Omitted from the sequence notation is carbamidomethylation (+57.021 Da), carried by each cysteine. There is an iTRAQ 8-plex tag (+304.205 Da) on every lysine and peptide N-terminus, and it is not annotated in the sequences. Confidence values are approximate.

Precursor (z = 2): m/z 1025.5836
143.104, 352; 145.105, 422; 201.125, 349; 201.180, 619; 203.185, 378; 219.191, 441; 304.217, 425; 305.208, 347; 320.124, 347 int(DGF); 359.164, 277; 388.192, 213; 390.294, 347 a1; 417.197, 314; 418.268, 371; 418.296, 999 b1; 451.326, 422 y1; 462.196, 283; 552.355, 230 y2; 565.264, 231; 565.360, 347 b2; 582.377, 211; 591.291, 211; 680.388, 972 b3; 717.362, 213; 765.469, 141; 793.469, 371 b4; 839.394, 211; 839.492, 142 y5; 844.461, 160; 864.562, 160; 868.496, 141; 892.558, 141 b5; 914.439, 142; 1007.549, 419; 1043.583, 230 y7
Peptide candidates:
* LFDLVDGFAESTK	near certain
Mods: only the fixed ones
Theoretical neutral mass: 2049.1244 Da
Mass error: +13.8 ppm
Matched intensity: 39%
Bond coverage: 9 of 12
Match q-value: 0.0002
From protein: Neurofibromin (Nf1, P97526)
Protein positions: 249-261

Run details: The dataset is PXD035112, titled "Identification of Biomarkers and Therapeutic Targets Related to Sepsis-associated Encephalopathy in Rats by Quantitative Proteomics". The sample was obtained from Rattus norvegicus. The study looks for brain proteins altered in sepsis-associated encephalopathy in a rat model. Rats got cecal ligation and puncture (CLP) or sham surgery, whole brains were taken 24 h later, and pooled brain lysates from both groups were compared by isobaric-labelled quantitative proteomics. Conditions of this sample: strain: Sprague-Dawley; material: whole brain tissue; time: 24 h after surgery; mixed groups: cecal ligation and puncture sepsis and sham surgery. Proteolysis: trypsin. Spectrometer: TripleTOF 5600.